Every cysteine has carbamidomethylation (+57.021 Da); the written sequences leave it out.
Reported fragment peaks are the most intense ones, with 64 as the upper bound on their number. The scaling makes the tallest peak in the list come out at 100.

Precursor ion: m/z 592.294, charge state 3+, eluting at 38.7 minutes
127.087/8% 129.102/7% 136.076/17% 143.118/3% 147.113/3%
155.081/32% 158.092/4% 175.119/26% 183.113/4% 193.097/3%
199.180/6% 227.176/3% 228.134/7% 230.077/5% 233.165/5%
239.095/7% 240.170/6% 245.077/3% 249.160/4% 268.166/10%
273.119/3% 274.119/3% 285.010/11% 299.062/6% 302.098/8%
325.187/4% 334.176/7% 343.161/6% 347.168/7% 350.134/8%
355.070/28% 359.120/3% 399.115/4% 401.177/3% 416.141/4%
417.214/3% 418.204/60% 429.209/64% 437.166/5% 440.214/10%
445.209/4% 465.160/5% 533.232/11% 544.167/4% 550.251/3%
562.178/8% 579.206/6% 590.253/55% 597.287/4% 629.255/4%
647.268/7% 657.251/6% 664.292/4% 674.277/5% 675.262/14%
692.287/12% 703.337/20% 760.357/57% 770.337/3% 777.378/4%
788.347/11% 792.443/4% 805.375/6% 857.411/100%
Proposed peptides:
  LNDEGYILPGLGDAGDR (confidence 99%)
Modifications: none
Theoretical neutral mass: 1773.8533 Da
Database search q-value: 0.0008
Protein match: Uracil phosphoribosyltransferase (upp, B5Y8G7)
Species: Coprothermobacter proteolyticus
Fragment matches:
127.087	internal PG-CO
136.076	imm Y
155.081	internal PG
158.092	y1-NH3
175.119	y1
199.180	internal IL-CO
227.176	internal IL
228.134	b2
230.077	internal ND
245.077	internal DE
268.166	internal LPG
273.119	y2-NH3
302.098	internal DEG
325.187	internal PGLG
334.176	internal GYI
343.161	b3
347.168	y3
350.134	internal EGY
359.120	internal NDE
401.177	y4-NH3
416.141	internal NDEG
418.204	y4
429.209	y9 2+
440.214	internal PGLGD
465.160	internal DEGY
533.232	y5
590.253	y6
664.292	a6
674.277	b6-H2O
675.262	b6-NH3
692.287	b6
703.337	y7
760.357	y8
777.378	a7
788.347	b7-NH3
805.375	b7
857.411	y9

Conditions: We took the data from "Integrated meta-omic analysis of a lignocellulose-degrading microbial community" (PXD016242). Recorded for this sample: organism: SEM1b microbial consortium (Ruminiclostridium thermocellum, Coprothermobacter proteolyticus, Methanothermobacter thermautotrophicus and others); material: cells from culture; medium: spruce cellulose medium; time: 13 h. Digestion of the proteins employed trypsin. The measurements used Q Exactive as the mass spectrometer and HCD for fragmentation.